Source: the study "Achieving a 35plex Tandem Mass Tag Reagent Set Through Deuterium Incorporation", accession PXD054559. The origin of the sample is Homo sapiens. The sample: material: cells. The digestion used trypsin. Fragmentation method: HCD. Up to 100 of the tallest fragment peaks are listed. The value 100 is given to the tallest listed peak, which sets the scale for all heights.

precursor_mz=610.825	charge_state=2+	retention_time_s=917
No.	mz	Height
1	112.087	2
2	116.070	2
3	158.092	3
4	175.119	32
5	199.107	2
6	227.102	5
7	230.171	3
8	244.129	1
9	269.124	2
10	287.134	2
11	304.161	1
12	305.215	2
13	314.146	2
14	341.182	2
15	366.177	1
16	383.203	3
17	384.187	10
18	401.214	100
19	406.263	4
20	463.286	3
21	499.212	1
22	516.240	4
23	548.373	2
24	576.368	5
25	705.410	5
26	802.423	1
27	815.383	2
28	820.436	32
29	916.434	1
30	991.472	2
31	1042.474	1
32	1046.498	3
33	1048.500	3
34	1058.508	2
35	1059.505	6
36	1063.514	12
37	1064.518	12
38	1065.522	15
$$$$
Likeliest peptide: (+304.21)-TGLEDPER, secure, 99%
Elemental formula: C45[13C]7H86N12[15N]2O19; Monoisotopic mass: 1219.6369 Da; Matched intensity: 76%; Bonds covered: 7 of 7; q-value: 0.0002; Protein match: Myosin-10 (MYH10, P35580); Position in protein: 5-12; Precursor neutral mass: 1219.635 Da
Matched peaks:
y3	401.214
y1	175.119
b5	820.436
y3-NH3	384.187
b4	705.410
PE internal	227.102
b3	576.368
y4	516.240
b1	406.263
y3-H2O	383.203
b2	463.286
y1-NH3	158.092
Imm-R-NH3	112.087
PE-CO internal	199.107
a3	548.373
y7	815.383
y2-NH3	287.134
cleaved tag	305.215
y2	304.161
b5-H2O	802.423
y4-NH3	499.212